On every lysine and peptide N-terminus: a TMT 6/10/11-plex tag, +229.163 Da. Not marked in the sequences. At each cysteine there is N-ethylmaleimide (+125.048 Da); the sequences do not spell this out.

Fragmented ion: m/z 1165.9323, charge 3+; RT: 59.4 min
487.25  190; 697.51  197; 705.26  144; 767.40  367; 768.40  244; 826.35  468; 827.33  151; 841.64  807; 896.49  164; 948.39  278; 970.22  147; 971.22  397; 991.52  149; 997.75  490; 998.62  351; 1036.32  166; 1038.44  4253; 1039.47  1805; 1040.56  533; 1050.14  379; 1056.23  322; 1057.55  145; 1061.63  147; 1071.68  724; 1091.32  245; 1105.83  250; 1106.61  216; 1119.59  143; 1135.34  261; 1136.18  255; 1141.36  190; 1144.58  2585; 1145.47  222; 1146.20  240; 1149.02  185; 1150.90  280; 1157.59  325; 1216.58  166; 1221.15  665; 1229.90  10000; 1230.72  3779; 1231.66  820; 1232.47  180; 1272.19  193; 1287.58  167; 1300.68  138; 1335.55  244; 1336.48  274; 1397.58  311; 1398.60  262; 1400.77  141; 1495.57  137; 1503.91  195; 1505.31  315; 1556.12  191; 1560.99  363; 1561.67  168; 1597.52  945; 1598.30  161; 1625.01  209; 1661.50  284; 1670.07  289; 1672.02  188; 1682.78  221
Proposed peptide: EGAPIEPDPPVSHWKPEAVQYYEDGAR
Assignment confidence: 0.99
PTMs: only the fixed ones | Chemical formula: C153[13C]8H237N37[15N]2O48 | Calculated mass: 3494.7512 Da | Precursor error: +6.8 ppm | Matched intensity: 46% | Bond coverage: 8 of 26 | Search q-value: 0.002 | Protein: Serine/threonine-protein phosphatase PGAM5, mitochondrial (Pgam5, Q8BX10) | Species: Mus musculus | Observed mass: 3494.775 Da | Order taken from the database: E1-A3, P4-E6, P7-D8, P10-H13, W14-K15, P16-D24, G25-A26
Fragment annotation:
487.25  190 (none); 697.51  197 (none); 705.26  144 (none); 767.40  367 (none); 768.40  244 (none); 826.35  468 (b6); 827.33  151 (b6 13C); 841.64  807 (none); 896.49  164 (none); 948.39  278 (none); 970.22  147 (none); 971.22  397 (y14²⁺); 991.52  149 (none); 997.75  490 (none); 998.62  351 (none); 1036.32  166 (none); 1038.44  4253 (b8); 1039.47  1805 (none); 1040.56  533 (none); 1050.14  379 (b15²⁺); 1056.23  322 (none); 1057.55  145 (none); 1061.63  147 (none); 1071.68  724 (none); 1091.32  245 (none); 1105.83  250 (none); 1106.61  216 (none); 1119.59  143 (none); 1135.34  261 (b9); 1136.18  255 (none); 1141.36  190 (none); 1144.58  2585 (none); 1145.47  222 (none); 1146.20  240 (none); 1149.02  185 (none); 1150.90  280 (none); 1157.59  325 (none); 1216.58  166 (none); 1221.15  665 (none); 1229.90  10000 (y19²⁺); 1230.72  3779 (none); 1231.66  820 (none); 1232.47  180 (none); 1272.19  193 (none); 1287.58  167 (none); 1300.68  138 (none); 1335.55  244 (y21²⁺); 1336.48  274 (none); 1397.58  311 (y12); 1398.60  262 (y12 13C); 1400.77  141 (none); 1495.57  137 (none); 1503.91  195 (none); 1505.31  315 (y24²⁺); 1556.12  191 (none); 1560.99  363 (none); 1561.67  168 (none); 1597.52  945 (b24²⁺); 1598.30  161 (none); 1625.01  209 (none); 1661.50  284 (b26²⁺); 1670.07  289 (none); 1672.02  188 (none); 1682.78  221 (none)

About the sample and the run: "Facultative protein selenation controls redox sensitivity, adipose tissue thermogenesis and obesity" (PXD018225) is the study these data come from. Taxonomy: Mus musculus. Enzyme: trypsin. Spectra from LTQ Orbitrap Velos, fragmentation method CID. Fragment m/z values are accurate only to about 0.5.